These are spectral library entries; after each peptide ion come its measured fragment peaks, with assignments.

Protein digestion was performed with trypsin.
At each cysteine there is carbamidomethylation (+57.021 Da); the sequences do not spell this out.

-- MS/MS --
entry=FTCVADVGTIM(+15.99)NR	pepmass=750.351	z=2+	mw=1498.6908
Ion m/z | height (%) | label
:--- | :--- | :---
110.071 | 28 | 
120.081 | 35 | immonium F
126.055 | 29 | 
129.102 | 100 | 
130.086 | 24 | 
133.043 | 24 | immonium C(cam)
136.076 | 49 | 
138.055 | 39 | 
143.118 | 13 | 
147.113 | 37 | 
155.118 | 10 | 
157.133 | 13 | 
159.091 | 12 | 
168.066 | 18 | 
171.113 | 11 | 
171.149 | 9 | 
173.128 | 59 | 
175.119 | 33 | y1
187.143 | 15 | 
199.180 | 14 | 
201.123 | 31 | 
203.121 | 12 | 
204.087 | 33 | 
204.134 | 12 | 
215.139 | 12 | 
217.082 | 10 | 
218.149 | 10 | 
221.127 | 13 | a2
226.118 | 10 | 
227.175 | 10 | 
229.118 | 9 | 
231.115 | 13 | b2-H2O
232.111 | 16 | 
240.134 | 10 | 
242.149 | 10 | 
249.122 | 10 | b2
260.106 | 10 | 
272.168 | 9 | 
318.136 | 11 | 
391.144 | 23 | b3-H2O
409.153 | 14 | b3
472.256 | 10 | 
534.252 | 10 | 
579.807 | 18 | 
637.315 | 11 | 
643.355 | 17 | 
650.327 | 9 | y5
659.340 | 9 | 
687.359 | 10 | 
707.351 | 43 | y6
708.342 | 10 | 
741.372 | 9 | 
742.407 | 10 | 
806.421 | 19 | y7
845.427 | 14 | 
857.439 | 14 | 
891.452 | 27 | 
921.441 | 23 | y8
928.514 | 46 | 
992.482 | 43 | y9
1003.480 | 9 | 
1027.581 | 18 | 
1088.507 | 16 | 
1091.540 | 10 | y10
ID confidence: 0.99